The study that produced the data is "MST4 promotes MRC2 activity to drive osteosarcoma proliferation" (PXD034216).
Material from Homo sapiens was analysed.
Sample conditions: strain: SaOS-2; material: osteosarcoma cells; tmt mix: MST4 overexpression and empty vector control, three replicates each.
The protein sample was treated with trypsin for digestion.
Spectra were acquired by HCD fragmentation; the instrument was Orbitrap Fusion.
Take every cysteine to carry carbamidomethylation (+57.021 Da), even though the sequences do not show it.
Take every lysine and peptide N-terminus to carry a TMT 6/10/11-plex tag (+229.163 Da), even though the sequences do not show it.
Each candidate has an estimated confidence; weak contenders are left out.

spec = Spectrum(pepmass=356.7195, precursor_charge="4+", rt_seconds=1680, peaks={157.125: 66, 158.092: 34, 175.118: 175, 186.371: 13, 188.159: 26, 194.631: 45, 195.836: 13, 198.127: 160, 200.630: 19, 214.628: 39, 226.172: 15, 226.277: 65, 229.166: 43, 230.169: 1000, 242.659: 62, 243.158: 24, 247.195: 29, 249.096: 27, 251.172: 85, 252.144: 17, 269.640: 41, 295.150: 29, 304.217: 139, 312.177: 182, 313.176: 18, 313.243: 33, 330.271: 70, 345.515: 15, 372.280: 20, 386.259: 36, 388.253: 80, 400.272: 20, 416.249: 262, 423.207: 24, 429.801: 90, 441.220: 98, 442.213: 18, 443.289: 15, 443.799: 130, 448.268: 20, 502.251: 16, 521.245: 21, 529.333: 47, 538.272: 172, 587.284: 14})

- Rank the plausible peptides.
  WLKPEHR [firm]

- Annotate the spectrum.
  230.17 whole tag; 416.25 b1; 312.18 y2; 175.12 y1; 538.27 y4; 443.80 b3 2+; 441.22 y3; 388.25 a1; 529.33 b2; 269.64 y4 2+; 158.09 y1-NH3; 295.15 y2-NH3; 423.21 y3-H2O; 521.25 y4-NH3; 448.27 y5 2+

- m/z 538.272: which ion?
  Peak at m/z 538.272, assigned y4: the last 4 residues (PEHR), charge 1+.

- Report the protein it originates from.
  Aldehyde dehydrogenase family 16 member A1 (ALDH16A1, Q8IZ83), residues 48 to 54.

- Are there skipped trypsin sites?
  Zero missed sites.